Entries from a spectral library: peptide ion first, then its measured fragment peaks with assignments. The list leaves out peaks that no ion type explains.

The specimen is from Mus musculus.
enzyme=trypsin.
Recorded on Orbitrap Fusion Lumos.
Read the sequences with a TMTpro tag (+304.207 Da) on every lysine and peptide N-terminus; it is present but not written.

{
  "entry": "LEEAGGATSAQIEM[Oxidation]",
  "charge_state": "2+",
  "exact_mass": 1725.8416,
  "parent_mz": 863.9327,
  "x": [861.4626,932.4997,277.0849,747.4206,166.0529,676.3835,1102.5697,1033.5464,804.4421,295.0954,418.2985,547.3408,1319.6732,1173.6078,1120.5785,1015.5379,1191.6173,904.5048,159.0761,200.1025,408.1800,729.4093,269.1242,287.1347,390.3038,719.4241,305.2138,171.0759,1163.6201,648.3879,1092.5824,518.2272,1432.7572,390.1692,313.1859,1301.6752,189.0863],
  "rel": [100,76,66,44,43,36,35,32,29,28,28,27,22,17,17,16,16,10,9,9,8,8,8,7,6,6,6,6,5,5,5,5,4,3,3,3,3],
  "label": ["b6+","b7+","y2-H2O+","b4+","y1+","b3+","b9-H2O+","b8+","b5+","y2+","b1+","b2+","b11+","b10-H2O+","b9+","b8-H2O+","b10+","a7+","internal SA","internal AQ","y3+","b4-H2O+","internal SAQ-H2O","internal SAQ","a1+","a4+","cleaved tag","internal TS-H2O","a10+","a3+","a9+","y4-H2O+","b12+","y3-H2O+","internal AQI","b11-H2O+","internal TS"]
}
Confidence: 0.90

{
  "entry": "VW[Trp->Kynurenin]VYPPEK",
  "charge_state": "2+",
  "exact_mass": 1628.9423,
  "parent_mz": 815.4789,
  "x": [774.4673,856.4875,693.4244,594.3566,677.4142,404.2824,451.3193,305.2139,665.4297,828.4929,937.5295,376.2874,566.3609,580.3609,806.9616,1226.6719,290.1497,324.1548,756.4564,1036.5969,136.0753,1179.6305,262.1546,562.3514,953.5379,387.7374],
  "rel": [100,36,28,24,22,21,16,16,14,14,13,11,11,4,3,3,3,2,2,2,2,2,2,2,1,1],
  "label": ["y4+","b4+","b3+","b2+","y3+","b1+","y1+","cleaved tag","a3+","a4+","y5+","a1+","a2+","y2+","precursor-NH3++","y7+","internal W[Trp->Kynurenin]V","internal PPE","y4-H2O+","y6+","imm(Y)","b7+","internal W[Trp->Kynurenin]V-CO","y2-H2O+","b5+","y4++"]
}
Confidence: 0.90